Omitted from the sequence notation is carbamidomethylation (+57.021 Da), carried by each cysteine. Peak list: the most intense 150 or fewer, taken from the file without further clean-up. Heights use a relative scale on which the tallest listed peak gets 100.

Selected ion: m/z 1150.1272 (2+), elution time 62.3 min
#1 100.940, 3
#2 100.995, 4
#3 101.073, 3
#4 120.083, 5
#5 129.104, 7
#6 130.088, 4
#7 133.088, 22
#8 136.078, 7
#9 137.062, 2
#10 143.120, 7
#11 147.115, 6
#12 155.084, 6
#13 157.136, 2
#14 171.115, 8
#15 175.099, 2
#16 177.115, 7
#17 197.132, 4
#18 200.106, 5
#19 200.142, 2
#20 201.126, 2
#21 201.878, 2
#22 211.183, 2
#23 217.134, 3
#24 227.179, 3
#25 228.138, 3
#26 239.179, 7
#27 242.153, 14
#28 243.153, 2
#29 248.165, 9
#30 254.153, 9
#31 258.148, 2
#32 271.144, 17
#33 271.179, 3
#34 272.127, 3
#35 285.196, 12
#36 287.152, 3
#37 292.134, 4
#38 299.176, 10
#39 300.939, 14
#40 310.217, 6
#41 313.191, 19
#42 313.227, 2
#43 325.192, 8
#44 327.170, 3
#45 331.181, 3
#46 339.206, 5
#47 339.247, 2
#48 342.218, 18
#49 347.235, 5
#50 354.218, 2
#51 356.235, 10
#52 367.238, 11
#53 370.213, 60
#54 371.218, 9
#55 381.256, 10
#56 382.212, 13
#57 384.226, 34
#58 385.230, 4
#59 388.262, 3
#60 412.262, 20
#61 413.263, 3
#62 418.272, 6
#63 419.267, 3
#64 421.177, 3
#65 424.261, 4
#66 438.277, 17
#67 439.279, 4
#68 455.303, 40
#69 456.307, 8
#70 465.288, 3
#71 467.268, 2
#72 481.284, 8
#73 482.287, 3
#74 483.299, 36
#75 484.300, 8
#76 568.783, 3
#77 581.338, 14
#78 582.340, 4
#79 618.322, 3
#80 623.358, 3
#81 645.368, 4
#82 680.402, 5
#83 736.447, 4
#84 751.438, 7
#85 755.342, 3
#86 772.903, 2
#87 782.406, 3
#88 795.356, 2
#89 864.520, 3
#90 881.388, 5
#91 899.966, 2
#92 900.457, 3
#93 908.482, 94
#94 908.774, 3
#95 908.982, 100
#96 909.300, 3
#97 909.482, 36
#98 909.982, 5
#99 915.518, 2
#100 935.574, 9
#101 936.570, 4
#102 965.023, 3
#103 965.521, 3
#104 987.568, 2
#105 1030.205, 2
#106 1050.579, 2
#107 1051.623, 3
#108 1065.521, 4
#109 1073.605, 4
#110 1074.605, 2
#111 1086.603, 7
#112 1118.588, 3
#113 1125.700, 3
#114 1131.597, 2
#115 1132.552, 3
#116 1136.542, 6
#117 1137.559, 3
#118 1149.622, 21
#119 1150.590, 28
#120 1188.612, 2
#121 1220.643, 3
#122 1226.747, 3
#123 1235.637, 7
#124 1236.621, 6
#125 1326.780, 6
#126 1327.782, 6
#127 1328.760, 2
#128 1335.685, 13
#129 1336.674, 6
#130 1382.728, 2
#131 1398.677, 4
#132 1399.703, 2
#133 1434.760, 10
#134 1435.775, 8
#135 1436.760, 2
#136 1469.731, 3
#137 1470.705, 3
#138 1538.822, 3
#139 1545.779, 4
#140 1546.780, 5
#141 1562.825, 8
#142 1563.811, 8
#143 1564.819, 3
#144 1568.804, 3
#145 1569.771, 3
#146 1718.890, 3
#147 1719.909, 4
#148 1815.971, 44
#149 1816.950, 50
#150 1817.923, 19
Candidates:
1. AVAAGIPGVQ[Ammonia-loss]VDGMDALAVYAVTK [75%]
2. anything else [25%]
Peak annotations:
  129.104 y1-H2O+
  130.088 y1-NH3+
  136.078 Y immonium
  143.120 a2+
  147.115 y1+
  171.115 b2+
  200.106 internal AAG
  242.153 b3+
  248.165 y2+
  254.153 internal PGV
  272.127 internal VDG
  285.196 a4+
  299.176 internal VAAG
  313.191 b4+
  325.192 internal GIPG
  339.206 internal AGIP
  342.218 a5+
  347.235 y3+
  367.238 internal IPGV
  370.213 b5+
  371.218 b5+ iso1
  418.272 y4+
  455.303 a6+
  456.307 a6+ iso1
  465.288 b6-H2O+
  483.299 b6+
  484.300 b6+ iso1
  581.338 y5+
  582.340 y5+ iso1
  680.402 y6+
  736.447 b9+
  751.438 y7+
  782.406 y15++
  864.520 y8+
  899.966 y18-H2O++
  900.457 y18-NH3++
  935.574 y9+
  936.570 y9+ iso1
  1050.579 y10+
  1118.588 b13+
  1220.643 y12-H2O+
  1335.685 y13-H2O+
  1434.760 y14-H2O+
  1435.775 y14-H2O+ iso1
  1545.779 y15-H2O+
  1546.780 y15-NH3+
  1563.811 y15+
  1564.819 y15+ iso1
  1718.890 b19+
  1719.909 y17+
  1816.950 y18+

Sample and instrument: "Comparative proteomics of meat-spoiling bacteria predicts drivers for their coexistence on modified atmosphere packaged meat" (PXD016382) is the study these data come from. Sample conditions: material: bacterial cells; medium: meat simulation medium; time: exponential growth phase. The sample was digested using trypsin. Peptides were fragmented with HCD and the spectra were recorded on Q Exactive HF-X.